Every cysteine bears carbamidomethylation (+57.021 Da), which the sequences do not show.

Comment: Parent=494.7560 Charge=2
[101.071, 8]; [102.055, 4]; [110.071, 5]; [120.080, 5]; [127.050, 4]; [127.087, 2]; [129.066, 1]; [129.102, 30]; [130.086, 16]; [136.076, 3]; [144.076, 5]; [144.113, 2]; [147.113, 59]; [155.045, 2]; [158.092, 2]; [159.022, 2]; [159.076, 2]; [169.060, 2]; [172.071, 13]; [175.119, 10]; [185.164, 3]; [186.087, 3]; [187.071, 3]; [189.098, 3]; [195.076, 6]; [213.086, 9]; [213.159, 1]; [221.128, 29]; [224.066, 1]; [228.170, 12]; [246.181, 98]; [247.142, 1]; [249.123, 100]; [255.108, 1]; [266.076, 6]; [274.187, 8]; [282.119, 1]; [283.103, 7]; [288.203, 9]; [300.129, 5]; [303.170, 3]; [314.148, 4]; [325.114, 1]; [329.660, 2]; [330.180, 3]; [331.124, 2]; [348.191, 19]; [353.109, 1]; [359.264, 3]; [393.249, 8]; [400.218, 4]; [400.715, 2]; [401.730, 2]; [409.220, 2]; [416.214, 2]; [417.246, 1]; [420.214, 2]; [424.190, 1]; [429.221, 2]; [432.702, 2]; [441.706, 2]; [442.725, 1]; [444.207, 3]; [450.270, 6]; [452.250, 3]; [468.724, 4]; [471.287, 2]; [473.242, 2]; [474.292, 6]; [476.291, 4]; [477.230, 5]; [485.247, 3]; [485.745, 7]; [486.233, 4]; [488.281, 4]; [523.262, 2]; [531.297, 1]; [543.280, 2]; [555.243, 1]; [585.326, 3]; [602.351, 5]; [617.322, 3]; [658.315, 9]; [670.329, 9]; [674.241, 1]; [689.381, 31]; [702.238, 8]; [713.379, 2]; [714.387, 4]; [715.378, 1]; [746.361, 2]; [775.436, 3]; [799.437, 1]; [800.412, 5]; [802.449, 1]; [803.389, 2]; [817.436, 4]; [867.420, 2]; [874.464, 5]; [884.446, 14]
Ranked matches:
* NGQSQDLVK, probability 0.99
PTMs: none | Theoretical neutral mass: 987.4985 Da | Precursor error: -1.1 ppm | Intensity explained: 47% | Backbone bonds with an ion: 8 of 8 | Protein: Dynamin-binding protein (DNMBP, Q6XZF7) | Location: 1483-1491 | Precursor neutral mass: 987.497 Da | Order not fixed by the main ion series: none
Matched peaks: 101.071 is Imm-Q, 129.102 is y1-H2O+, 130.086 is y1-NH3+, 144.076 is a2+, 147.113 is y1+, 155.045 is b2-NH3+, 172.071 is b2+, 228.170 is y2-H2O+, 246.181 is y2+, 282.119 is b3-H2O+, 283.103 is b3-NH3+, 300.129 is b3+, 331.124 is internal SQD, 359.264 is y3+, 400.218 is y7-H2O++, 409.220 is y7++, 429.221 is y8-NH3++, 444.207 is internal SQDL, 474.292 is y4+, 485.745 is parent-H2O++, 585.326 is y5-NH3+, 602.351 is y5+, 689.381 is y6+, 799.437 is y7-H2O+, 800.412 is y7-NH3+, 817.436 is y7+, 874.464 is y8+

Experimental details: The sample comes from Homo sapiens. enzyme=trypsin. Precursor fragmentation: HCD.